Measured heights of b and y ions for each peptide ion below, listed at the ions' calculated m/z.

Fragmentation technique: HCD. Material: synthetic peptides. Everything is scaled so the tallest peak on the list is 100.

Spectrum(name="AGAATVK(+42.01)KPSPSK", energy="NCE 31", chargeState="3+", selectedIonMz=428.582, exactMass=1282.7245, productMz=[129.066,147.113,200.103,234.145,258.145,271.140,322.192,331.198,407.245,418.230,456.779,507.303,515.282,542.822,578.340,606.851,643.377,813.483,912.551,1013.599,1084.636], height=[80,20,53,10,4,4,3,48,41,14,51,87,100,67,28,64,59,98,38,20,5], assignment=["b2","y1","b3","y2","y5(2+)","b4","y6(2+)","y3","y7(2+)","y4","y8(2+)","y9(2+)","y5","y10(2+)","y11(2+)","y12(2+)","y6","y7","y8","y9","y10"])

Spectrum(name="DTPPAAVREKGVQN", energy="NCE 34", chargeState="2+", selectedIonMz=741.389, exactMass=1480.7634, productMz=[133.061,217.082,261.119,536.299,545.304,584.825,633.352,675.362,683.875,830.448,929.516,1000.553,1065.569,1071.591,1168.643,1221.659,1265.696], height=[1,5,7,1,2,25,100,3,6,2,2,3,1,4,18,1,3], assignment=["y1","b2","y2","y10(2+)","y5","y11(2+)","y12(2+)","b13(2+)","y13(2+)","y7","y8","y9","b10","y10","y11","b12","y12"])

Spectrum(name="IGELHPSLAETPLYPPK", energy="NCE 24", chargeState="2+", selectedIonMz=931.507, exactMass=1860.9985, productMz=[300.155,341.218,504.282,550.298,656.861,714.419,725.390,781.932,815.466,874.965,918.504,944.509,1015.546,1047.547,1148.595,1312.715,1358.731,1449.774,1521.795], height=[8,83,7,75,4,4,32,13,7,5,5,6,6,6,11,100,9,5,75], assignment=["b3","y3","y4","b5","y12(2+)","y6","y13(2+)","y14(2+)","y7","y16(2+)","b9","y8","y9","b10","b11","y12","b13","y13","b14"])